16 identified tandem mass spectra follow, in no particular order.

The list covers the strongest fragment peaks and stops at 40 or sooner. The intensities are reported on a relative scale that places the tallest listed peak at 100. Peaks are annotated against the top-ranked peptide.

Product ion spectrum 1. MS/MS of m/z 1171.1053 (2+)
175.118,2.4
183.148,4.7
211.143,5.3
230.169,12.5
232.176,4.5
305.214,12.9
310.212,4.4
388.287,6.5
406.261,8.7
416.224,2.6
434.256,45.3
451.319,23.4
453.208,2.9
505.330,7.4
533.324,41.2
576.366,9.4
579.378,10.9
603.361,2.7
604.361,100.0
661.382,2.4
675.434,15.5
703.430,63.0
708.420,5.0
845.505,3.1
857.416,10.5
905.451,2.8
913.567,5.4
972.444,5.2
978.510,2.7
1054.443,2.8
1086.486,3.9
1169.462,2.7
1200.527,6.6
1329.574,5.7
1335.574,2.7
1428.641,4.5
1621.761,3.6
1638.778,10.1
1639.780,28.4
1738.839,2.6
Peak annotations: 451.319 y1, 579.378 y2, 708.420 y3, 857.416 y4, 972.444 y5, 1086.486 y6, 1200.527 y7, 1329.574 y8, 1428.641 y9, 1638.778 y11, 434.256 b1, 533.324 b2, 604.361 b3, 703.430 b4, 913.567 b6, 1621.761 y11-NH3, 406.261 a1, 505.330 a2, 576.366 a3, 675.434 a4, 183.148 int. PI-CO, 211.143 int. PI, 310.212 int. VPI, 305.214 tag ion
Top candidate: [+304.2071]-EVAVPIVENNDC[+45.9877]EQK[+304.2071]
Confidence in the match: highly likely

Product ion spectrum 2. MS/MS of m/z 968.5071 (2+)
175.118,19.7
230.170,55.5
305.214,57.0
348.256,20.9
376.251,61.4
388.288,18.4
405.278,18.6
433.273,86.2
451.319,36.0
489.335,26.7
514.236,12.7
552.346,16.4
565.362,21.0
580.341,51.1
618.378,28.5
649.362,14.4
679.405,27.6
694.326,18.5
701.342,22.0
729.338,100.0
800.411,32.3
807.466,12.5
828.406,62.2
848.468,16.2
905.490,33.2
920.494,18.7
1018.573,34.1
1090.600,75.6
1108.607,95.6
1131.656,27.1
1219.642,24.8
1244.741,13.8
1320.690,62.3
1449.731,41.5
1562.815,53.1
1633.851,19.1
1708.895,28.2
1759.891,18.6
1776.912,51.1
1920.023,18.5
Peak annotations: 451.319 y1, 565.362 y2, 679.405 y3, 807.466 y4, 1108.607 y7, 433.273 b1, 580.341 b2, 729.338 b3, 828.406 b4, 405.278 a1, 552.346 a2, 701.342 a3, 800.411 a4, 305.214 tag ion
Top candidate: [+304.2071]-QFC[+45.9877]VPGFQNNK[+304.2071]
Confidence in the match: highly likely
From protein: Choline transporter-like protein 2 (Slc44a2, Q8BY89)
Location: 137-147

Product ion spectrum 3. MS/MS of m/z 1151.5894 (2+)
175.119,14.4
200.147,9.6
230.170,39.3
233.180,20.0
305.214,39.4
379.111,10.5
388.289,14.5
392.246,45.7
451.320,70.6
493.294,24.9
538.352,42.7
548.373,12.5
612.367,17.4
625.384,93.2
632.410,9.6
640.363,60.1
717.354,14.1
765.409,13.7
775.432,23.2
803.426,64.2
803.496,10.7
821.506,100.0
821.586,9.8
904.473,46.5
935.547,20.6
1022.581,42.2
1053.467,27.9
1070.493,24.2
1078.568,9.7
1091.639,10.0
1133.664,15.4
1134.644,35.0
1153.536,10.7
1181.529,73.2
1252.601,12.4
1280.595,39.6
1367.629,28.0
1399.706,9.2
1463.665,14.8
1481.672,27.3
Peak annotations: 451.320 y1, 538.352 y2, 625.384 y3, 821.506 y5, 935.547 y6, 1022.581 y7, 392.246 b1, 493.294 b2, 640.363 b3, 803.426 b4, 904.473 b5, 1053.467 b6, 1181.529 b7, 1280.595 b8, 1367.629 b9, 1481.672 b10, 803.496 y5-H2O, 1463.665 b10-H2O, 612.367 a3, 775.432 a4, 1153.536 a7, 1252.601 a8, 379.111 int. TC[+45.9877]Q, 305.214 tag ion
Top candidate: [+304.2071]-STFYTC[+45.9877]QVSNPVSSK[+304.2071]
Confidence in the match: highly likely
From protein: CD48 antigen (Cd48, P18181)
Location: 188-202

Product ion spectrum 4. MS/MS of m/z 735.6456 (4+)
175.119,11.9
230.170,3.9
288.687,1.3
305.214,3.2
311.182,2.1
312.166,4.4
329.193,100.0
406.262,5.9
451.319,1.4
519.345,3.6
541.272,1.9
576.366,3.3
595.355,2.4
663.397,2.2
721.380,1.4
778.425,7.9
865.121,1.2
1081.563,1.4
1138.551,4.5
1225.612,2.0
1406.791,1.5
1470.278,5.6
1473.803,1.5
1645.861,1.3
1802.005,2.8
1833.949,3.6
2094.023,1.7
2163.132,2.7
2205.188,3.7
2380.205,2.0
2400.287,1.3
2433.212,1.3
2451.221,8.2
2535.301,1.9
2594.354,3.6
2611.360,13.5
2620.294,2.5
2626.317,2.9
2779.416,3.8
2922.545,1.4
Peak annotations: 175.119 y1, 329.193 y3, 541.272 y5, 1802.005 y13, 1081.563 y17++, 721.380 y17+++, 406.262 b1, 519.345 b2, 576.366 b3, 663.397 b4, 778.425 b5, 1138.551 b9, 2611.360 b19, 311.182 y3-H2O, 312.166 y3-NH3, 2594.354 b19-NH3, 1470.278 prec++, 305.214 tag ion
Top candidate: [TMTpro]-TLGSDSTGDTSEK[TMTpro]ELLRPDPGR
Confidence in the match: highly likely
PTMs: a TMTpro tag on the N-terminus and a TMTpro tag on K13
Error: +1.4 ppm
Explained intensity: 77%
From protein: Splicing regulator ARVCF (Arvcf, P98203)
Location: 911-932

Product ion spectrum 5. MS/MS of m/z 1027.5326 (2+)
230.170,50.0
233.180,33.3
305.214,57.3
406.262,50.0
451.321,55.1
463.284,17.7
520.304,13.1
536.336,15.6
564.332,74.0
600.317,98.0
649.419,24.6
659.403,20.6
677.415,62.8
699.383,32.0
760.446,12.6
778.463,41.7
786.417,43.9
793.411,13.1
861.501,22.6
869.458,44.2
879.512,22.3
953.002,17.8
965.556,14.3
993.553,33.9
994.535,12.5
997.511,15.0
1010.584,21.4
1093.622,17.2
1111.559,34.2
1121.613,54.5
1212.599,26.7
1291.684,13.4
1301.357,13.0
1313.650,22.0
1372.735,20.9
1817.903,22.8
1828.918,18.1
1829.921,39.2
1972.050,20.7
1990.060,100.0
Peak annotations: 451.321 y1, 600.317 y2, 699.383 y3, 786.417 y4, 406.262 b1, 463.284 b2, 564.332 b3, 677.415 b4, 778.463 b5, 879.512 b6, 993.553 b7, 1121.613 b8, 869.458 y5-CH4SO, 997.511 y6-CH4SO, 1111.559 y7-CH4SO, 1212.599 y8-CH4SO, 1313.650 y9-CH4SO, 659.403 b4-H2O, 760.446 b5-H2O, 861.501 b6-H2O, 1291.684 b10-CH4SO, 536.336 a3, 649.419 a4, 965.556 a7, 1093.622 a8, 305.214 tag ion
Top candidate: [+304.2071]-TGTLTTNQM[+15.9949]SVC[+45.9877]K[+304.2071]
Confidence in the match: highly likely
From protein: Sarcoplasmic/endoplasmic reticulum calcium ATPase 1 (Atp2a1, Q8R429)
Location: 353-365

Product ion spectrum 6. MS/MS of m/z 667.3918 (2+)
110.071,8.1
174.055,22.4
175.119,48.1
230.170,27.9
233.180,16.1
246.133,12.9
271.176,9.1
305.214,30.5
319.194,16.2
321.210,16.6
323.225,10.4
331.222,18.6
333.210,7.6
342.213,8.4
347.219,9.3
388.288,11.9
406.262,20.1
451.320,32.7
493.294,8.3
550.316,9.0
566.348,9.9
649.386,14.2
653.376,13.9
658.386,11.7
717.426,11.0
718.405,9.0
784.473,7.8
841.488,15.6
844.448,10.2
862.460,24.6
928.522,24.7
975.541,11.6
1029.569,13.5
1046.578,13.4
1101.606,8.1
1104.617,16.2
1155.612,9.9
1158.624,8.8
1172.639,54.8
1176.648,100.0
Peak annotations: 175.119 y1, 784.473 y8, 841.488 y9, 928.522 y10, 406.262 b1, 493.294 b2, 550.316 b3, 718.405 b5, 862.460 b7, 975.541 b8, 1046.578 b9, 271.176 y2-NH3, 342.213 y3-NH3, 844.448 b7-H2O, 658.386 prec-H2O++, 305.214 tag ion
Top candidate: [TMTpro]-TSGPASGLALR
Confidence in the match: almost certain
PTMs: a TMTpro tag on the N-terminus
Error: +0.3 ppm
Explained intensity: 36%
From protein: 5-taurinomethyluridine-[tRNA] synthase subunit GTPB3, mitochondrial (Gtpbp3, Q923K4)
Location: 53-63

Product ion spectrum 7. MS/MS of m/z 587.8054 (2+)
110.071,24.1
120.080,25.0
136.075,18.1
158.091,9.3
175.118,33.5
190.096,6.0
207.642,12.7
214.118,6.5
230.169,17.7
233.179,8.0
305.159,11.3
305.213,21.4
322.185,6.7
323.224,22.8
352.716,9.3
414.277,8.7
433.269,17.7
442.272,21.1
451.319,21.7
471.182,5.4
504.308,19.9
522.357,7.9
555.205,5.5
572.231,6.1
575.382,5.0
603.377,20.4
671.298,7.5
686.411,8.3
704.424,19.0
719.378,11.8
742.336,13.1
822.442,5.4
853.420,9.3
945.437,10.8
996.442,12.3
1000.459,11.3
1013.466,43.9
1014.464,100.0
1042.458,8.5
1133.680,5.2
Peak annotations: 175.118 y1, 322.185 y2, 471.182 y3, 572.231 y4, 671.298 y5, 742.336 y6, 433.269 b1, 504.308 b2, 603.377 b3, 704.424 b4, 853.420 b5, 158.091 y1-NH3, 305.159 y2-NH3, 555.205 y4-NH3, 686.411 b4-H2O, 575.382 a3, 120.080 imm(F), 305.213 tag ion
Top candidate: [+304.2071]-QAVTC[+45.9877]FR
Confidence in the match: highly likely
From protein: Obscurin (Obscn, A2AAJ9)
Location: 6019-6025

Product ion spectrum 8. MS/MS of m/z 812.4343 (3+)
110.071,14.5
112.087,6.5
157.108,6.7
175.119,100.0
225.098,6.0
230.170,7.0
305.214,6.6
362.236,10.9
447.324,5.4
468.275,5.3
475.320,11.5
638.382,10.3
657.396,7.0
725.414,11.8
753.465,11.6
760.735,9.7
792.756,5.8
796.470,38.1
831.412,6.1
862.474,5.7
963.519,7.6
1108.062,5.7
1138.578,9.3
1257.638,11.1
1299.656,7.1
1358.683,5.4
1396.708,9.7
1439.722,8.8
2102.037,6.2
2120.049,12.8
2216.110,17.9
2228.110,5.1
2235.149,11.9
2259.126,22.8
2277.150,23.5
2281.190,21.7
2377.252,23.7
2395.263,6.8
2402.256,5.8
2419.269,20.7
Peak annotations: 175.119 y1, 362.236 b1, 475.320 b2, 638.382 b3, 725.414 b4, 862.474 b5, 963.519 b6, 157.108 y1-H2O, 831.412 y6-NH3, 1358.683 y11-NH3, 447.324 a2, 110.071 imm(H), 112.087 imm(R-NH3), 305.214 tag ion
Top candidate: [TMTpro]-GIYSHTPVSQGRPEQYRR
Confidence in the match: highly likely
PTMs: a TMTpro tag on the N-terminus
Error: +0.8 ppm
Explained intensity: 39%
From protein: Tubulointerstitial nephritis antigen-like (Tinagl1, Q99JR5)
Location: 378-395

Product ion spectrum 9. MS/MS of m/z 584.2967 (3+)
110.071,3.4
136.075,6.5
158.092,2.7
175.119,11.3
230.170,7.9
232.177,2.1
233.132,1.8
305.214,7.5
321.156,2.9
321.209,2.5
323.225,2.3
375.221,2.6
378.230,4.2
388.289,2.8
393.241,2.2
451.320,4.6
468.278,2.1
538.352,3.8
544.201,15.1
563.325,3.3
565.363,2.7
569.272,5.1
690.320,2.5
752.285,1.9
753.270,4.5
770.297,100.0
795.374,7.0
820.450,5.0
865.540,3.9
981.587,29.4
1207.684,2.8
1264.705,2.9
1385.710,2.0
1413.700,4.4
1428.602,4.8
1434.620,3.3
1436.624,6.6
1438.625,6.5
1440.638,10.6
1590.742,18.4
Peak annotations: 175.119 y1, 544.201 y4, 770.297 y6, 981.587 b3, 1207.684 b5, 1264.705 b6, 1413.700 b7, 158.092 y1-NH3, 321.156 y2-NH3, 752.285 y6-H2O, 753.270 y6-NH3, 1385.710 a7, 136.075 imm(Y), 305.214 tag ion
Top candidate: [+304.2071]-EK[+304.2071]DPEGC[+45.9877]YR
Confidence in the match: highly likely
From protein: Cytochrome c oxidase assembly factor 7 (Coa7, Q921H9)
Location: 31-39

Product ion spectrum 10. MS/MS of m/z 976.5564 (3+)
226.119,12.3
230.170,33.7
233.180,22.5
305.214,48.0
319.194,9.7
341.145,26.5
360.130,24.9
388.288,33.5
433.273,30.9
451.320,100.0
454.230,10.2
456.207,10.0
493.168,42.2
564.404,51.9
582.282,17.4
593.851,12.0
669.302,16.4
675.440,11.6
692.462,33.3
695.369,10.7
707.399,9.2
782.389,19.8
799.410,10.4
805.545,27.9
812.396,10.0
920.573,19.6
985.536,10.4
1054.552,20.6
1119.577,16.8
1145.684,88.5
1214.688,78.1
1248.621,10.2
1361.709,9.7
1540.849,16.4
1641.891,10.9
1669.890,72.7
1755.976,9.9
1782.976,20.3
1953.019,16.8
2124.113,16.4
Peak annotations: 451.320 y1, 564.404 y2, 692.462 y3, 805.545 y4, 920.573 y5, 1145.684 y7, 433.273 b1, 669.302 b3, 782.389 b4, 1214.688 b5, 1540.849 b8, 1669.890 b9, 1782.976 b10, 675.440 y3-NH3, 1641.891 a9, 226.119 int. PQ, 341.145 int. PQD, 454.230 int. IPQD, 456.207 int. PTQE, 695.369 int. PQDLQI, 305.214 tag ion
Top candidate: [+304.2071]-QC[+45.9877]SLK[+304.2071]PTQEIPQDLQIK[+304.2071]
Confidence in the match: highly likely
From protein: Mixed lineage kinase domain-like protein (Mlkl, Q9D2Y4)
Location: 168-184

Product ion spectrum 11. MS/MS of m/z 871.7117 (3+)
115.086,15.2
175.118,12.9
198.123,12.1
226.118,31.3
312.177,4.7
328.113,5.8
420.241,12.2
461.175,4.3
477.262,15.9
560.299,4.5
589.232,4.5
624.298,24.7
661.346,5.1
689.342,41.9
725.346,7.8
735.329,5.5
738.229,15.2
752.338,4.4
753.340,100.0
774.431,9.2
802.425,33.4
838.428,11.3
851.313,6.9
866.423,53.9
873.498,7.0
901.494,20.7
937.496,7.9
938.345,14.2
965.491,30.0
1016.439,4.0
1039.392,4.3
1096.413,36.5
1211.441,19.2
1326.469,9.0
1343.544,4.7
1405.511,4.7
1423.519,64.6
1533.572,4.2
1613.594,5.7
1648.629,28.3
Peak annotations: 175.118 y1, 312.177 y2, 461.175 y3, 589.232 y4, 738.229 y5, 851.313 y6, 938.345 y7, 1039.392 y8, 1096.413 y9, 1211.441 y10, 1326.469 y11, 1423.519 y12, 1648.629 y14, 420.241 b1, 477.262 b2, 624.298 b3, 753.340 b4, 866.423 b5, 965.491 b6, 1405.511 y12-H2O, 1533.572 y13-H2O, 560.299 b3-CH4SO, 689.342 b4-CH4SO, 735.329 b4-H2O, 802.425 b5-CH4SO, 901.494 b6-CH4SO, 725.346 a4, 838.428 a5, 937.496 a6, 198.123 int. PQ-CO, 226.118 int. PQ, 328.113 int. PDD
Top candidate: [+304.2071]-DGM[+15.9949]ELVPQPDDGTSIC[+45.9877]QC[+45.9877]HR
Confidence in the match: highly likely
From protein: Protein O-glucosyltransferase 3 (Poglut3, G5E897)
Location: 476-495

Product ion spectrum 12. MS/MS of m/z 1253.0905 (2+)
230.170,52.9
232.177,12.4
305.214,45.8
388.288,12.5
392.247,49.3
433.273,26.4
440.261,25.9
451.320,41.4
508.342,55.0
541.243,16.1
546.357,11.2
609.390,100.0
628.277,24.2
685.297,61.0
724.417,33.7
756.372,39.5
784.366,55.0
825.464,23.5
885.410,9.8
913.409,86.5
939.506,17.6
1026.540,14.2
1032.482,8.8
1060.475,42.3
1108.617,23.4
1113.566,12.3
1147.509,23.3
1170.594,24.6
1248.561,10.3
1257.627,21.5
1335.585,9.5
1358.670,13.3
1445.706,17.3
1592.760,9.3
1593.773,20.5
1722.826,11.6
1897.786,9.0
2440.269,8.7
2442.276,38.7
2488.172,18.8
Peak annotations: 451.320 y1, 508.342 y2, 609.390 y3, 724.417 y4, 825.464 y5, 939.506 y6, 1026.540 y7, 1113.566 y8, 1170.594 y9, 1257.627 y10, 1358.670 y11, 1445.706 y12, 1592.760 y13, 392.247 b1, 541.243 b2, 628.277 b3, 685.297 b4, 784.366 b5, 913.409 b6, 1060.475 b7, 1147.509 b8, 1248.561 b9, 1335.585 b10, 756.372 a5, 885.410 a6, 1032.482 a7, 305.214 tag ion
Top candidate: [+304.2071]-SC[+45.9877]SGVEFSTSGSSNTDTGK[+304.2071]
Confidence in the match: highly likely
From protein: Non-selective voltage-gated ion channel VDAC2 (Vdac2, Q60930)
Location: 47-65

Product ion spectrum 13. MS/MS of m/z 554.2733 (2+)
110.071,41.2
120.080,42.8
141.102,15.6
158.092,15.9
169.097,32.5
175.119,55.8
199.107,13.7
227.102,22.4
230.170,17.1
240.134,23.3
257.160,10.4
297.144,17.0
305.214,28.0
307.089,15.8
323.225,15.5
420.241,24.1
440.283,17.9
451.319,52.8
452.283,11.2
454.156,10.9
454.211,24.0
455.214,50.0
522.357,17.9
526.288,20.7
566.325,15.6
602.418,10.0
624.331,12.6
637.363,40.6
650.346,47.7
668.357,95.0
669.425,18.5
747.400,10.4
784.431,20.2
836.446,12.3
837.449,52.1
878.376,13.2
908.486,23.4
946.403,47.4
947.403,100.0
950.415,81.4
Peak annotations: 175.119 y1, 452.283 b1, 566.325 b3, 637.363 b4, 784.431 b5, 158.092 y1-NH3, 307.089 y2-NH3, 454.156 y3-NH3, 120.080 imm(F), 305.214 tag ion
Top candidate: [+304.2071]-FGGAFC[+45.9877]R
Confidence in the match: highly likely
From protein: Transcriptional regulator protein Pur-beta (Purb, O35295)
Location: 280-286

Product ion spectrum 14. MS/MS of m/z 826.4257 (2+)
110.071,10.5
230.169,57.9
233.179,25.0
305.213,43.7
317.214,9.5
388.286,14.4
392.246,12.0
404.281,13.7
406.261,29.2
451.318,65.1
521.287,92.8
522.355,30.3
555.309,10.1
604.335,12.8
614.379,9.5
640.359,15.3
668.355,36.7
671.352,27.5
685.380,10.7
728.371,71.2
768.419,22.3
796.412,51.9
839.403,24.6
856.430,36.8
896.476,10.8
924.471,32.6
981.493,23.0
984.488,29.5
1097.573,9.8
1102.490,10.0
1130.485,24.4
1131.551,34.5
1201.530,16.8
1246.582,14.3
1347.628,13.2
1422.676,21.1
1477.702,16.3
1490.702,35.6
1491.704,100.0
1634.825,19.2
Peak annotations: 451.318 y1, 522.355 y2, 671.352 y3, 728.371 y4, 856.430 y5, 984.488 y6, 1131.551 y7, 1246.582 y8, 406.261 b1, 521.287 b2, 668.355 b3, 796.412 b4, 924.471 b5, 981.493 b6, 1130.485 b7, 1201.530 b8, 839.403 y5-NH3, 640.359 a3, 768.419 a4, 896.476 a5, 1102.490 a7, 305.213 tag ion
Top candidate: [+304.2071]-TDFQQGC[+45.9877]AK[+304.2071]
Confidence in the match: highly likely
From protein: Persulfide dioxygenase ETHE1, mitochondrial (Ethe1, Q9DCM0)
Location: 164-172

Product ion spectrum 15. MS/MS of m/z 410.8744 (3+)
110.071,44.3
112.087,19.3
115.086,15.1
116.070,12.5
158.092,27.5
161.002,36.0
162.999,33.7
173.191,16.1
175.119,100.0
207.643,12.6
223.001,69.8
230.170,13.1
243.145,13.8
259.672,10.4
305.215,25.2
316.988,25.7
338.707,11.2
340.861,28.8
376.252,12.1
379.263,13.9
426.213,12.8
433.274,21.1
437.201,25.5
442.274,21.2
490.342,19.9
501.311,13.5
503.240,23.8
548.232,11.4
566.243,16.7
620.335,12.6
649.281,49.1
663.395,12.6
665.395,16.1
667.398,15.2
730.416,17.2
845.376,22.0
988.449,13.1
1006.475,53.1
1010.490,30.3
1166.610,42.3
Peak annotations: 175.119 y1, 437.201 y3, 566.243 y4, 259.672 b2++, 158.092 y1-NH3, 548.232 y4-H2O, 649.281 y5-CH4SO, 501.311 b2-NH3, 730.416 b4-CH4SO, 490.342 a2, 112.087 imm(R-NH3), 305.215 tag ion
Top candidate: [+304.2071]-GRM[+15.9949]EC[+45.9877]IR
Confidence in the match: highly likely

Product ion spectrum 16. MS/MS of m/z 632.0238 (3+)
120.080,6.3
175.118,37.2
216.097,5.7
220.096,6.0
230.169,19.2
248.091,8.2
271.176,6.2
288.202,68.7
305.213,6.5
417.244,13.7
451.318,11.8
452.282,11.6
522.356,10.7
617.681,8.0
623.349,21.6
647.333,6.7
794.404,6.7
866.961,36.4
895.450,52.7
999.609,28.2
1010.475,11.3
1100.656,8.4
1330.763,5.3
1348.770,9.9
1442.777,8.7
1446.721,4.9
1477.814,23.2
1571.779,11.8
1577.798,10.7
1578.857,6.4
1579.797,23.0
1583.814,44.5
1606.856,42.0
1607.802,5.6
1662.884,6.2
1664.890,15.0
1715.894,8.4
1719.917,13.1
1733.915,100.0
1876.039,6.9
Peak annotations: 175.118 y1, 288.202 y2, 417.244 y3, 647.333 y5, 794.404 y6, 895.450 y7, 1010.475 y8, 1442.777 y9, 452.282 b1, 999.609 b3, 1100.656 b4, 1348.770 b6, 1477.814 b7, 1606.856 b8, 271.176 y2-NH3, 1330.763 b6-H2O, 1578.857 a8, 120.080 imm(F), 305.213 tag ion
Top candidate: [TMTpro]-FK[TMTpro]DTFTEELR
Confidence in the match: almost certain
PTMs: a TMTpro tag on the N-terminus and a TMTpro tag on K2
Error: +0.1 ppm
Explained intensity: 49%
From protein: Ncbp2 antisense 2 (head to head) (Ncbp2as2, A0A0J9YTR2)
Location: 69-78

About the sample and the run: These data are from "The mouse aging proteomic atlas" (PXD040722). Source organism: Mus musculus. Proteins were proteolysed with trypsin. Acquisition was done on Orbitrap Fusion Lumos.